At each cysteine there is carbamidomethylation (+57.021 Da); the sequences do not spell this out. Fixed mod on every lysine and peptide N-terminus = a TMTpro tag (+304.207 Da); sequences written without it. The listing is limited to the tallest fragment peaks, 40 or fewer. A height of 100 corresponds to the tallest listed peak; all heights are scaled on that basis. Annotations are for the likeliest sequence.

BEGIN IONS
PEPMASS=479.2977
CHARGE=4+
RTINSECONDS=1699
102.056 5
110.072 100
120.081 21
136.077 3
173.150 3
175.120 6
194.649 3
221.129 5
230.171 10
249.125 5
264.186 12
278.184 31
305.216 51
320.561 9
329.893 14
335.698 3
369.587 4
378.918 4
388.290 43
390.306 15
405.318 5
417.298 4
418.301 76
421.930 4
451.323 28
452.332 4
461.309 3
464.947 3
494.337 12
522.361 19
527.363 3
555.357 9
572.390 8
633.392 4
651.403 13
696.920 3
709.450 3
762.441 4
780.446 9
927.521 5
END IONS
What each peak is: y1 (451.323); y2 (522.361); y3 (651.403); y4 (780.446); y5 (927.521); b1 (418.301); b2 (555.357); b2++ (278.184); b3++ (494.337); b3+++ (329.893); b4+++ (378.918); b5+++ (421.930); b6++ (696.920); b6+++ (464.947); y3-H2O (633.392); y4-H2O (762.441); a1 (390.306); a2 (527.363); immonium E (102.056); immonium H (110.072); immonium F (120.081); tag ion (305.216)
Sequence: LHKFEEAK (confidence 0.99)
Modified residues: only the fixed ones
Calculated monoisotopic mass: 1913.1556 Da
Error: +3.2 ppm
Explained intensity: 77%
Source protein: Inositol polyphosphate-4-phosphatase type I A (Inpp4a, Q9EPW0)
Species: Mus musculus
Observed mass: 1913.162 Da

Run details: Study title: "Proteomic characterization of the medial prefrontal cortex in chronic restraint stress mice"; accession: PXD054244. The material is from Mus musculus. Sample details: material: medial prefrontal cortex. Peptides were generated by digestion with trypsin. The data come from Orbitrap Fusion Lumos.